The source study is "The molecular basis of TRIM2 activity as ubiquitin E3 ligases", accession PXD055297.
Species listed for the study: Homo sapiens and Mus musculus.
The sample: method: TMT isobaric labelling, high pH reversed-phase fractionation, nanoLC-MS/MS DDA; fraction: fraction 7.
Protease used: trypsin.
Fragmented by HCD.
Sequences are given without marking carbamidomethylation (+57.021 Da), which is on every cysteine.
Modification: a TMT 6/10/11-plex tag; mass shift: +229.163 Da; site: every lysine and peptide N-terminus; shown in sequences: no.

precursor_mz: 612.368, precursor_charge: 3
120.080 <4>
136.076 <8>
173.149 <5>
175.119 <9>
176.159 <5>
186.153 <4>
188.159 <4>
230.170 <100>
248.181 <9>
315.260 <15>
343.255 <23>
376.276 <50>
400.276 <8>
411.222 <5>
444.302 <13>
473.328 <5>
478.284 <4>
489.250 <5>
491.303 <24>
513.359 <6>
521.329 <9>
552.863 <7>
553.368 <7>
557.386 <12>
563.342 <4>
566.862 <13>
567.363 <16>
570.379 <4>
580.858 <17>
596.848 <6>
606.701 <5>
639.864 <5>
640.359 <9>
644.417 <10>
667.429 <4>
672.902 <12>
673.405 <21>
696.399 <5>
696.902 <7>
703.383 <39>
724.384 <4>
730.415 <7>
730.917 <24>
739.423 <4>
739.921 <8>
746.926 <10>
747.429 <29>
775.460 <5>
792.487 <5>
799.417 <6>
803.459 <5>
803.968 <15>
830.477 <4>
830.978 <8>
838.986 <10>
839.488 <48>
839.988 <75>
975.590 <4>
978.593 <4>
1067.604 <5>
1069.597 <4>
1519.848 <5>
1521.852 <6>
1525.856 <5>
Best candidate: LTLSMKPDDK
Posterior probability: 99%
Chemical formula: C73[13C]12H146N15[15N]3O23S
Backbone bonds with an ion: 8 of 9
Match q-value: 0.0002
Source protein: Presequence protease, mitochondrial (Pitrm1, Q8K411)
Protein's organism: Mus musculus
Measured neutral mass: 1834.082 Da
Residues whose order the peaks leave open: P7-D8
Labelled peaks:
120.080 <4> (n/a)
136.076 <8> (n/a)
173.149 <5> (n/a)
175.119 <9> (n/a)
176.159 <5> (n/a)
186.153 <4> (n/a)
188.159 <4> (n/a)
230.170 <100> (whole tag)
248.181 <9> (n/a)
315.260 <15> (a(1))
343.255 <23> (b(1))
376.276 <50> (y(1))
400.276 <8> (n/a)
411.222 <5> (n/a)
444.302 <13> (b(2))
473.328 <5> (n/a)
478.284 <4> (n/a)
489.250 <5> (n/a)
491.303 <24> (y(2))
513.359 <6> (n/a)
521.329 <9> (n/a)
552.863 <7> (n/a)
553.368 <7> (n/a)
557.386 <12> (b(3))
563.342 <4> (n/a)
566.862 <13> (b(6)²⁺)
567.363 <16> (b(6)²⁺ iso1)
570.379 <4> (n/a)
580.858 <17> (n/a)
596.848 <6> (n/a)
606.701 <5> (n/a)
639.864 <5> (y(7)²⁺)
640.359 <9> (n/a)
644.417 <10> (b(4))
667.429 <4> (n/a)
672.902 <12> (b(8)²⁺)
673.405 <21> (n/a)
696.399 <5> (y(8)²⁺)
696.902 <7> (y(8)²⁺ iso1)
703.383 <39> (y(4))
724.384 <4> (n/a)
730.415 <7> (b(9)²⁺)
730.917 <24> (n/a)
739.423 <4> (n/a)
739.921 <8> (n/a)
746.926 <10> (y(9)²⁺)
747.429 <29> (n/a)
775.460 <5> (b(5))
792.487 <5> (n/a)
799.417 <6> (n/a)
803.459 <5> (n/a)
803.968 <15> (n/a)
830.477 <4> (n/a)
830.978 <8> (n/a)
838.986 <10> (n/a)
839.488 <48> (n/a)
839.988 <75> (n/a)
975.590 <4> (n/a)
978.593 <4> (n/a)
1067.604 <5> (n/a)
1069.597 <4> (n/a)
1519.848 <5> (n/a)
1521.852 <6> (n/a)
1525.856 <5> (n/a)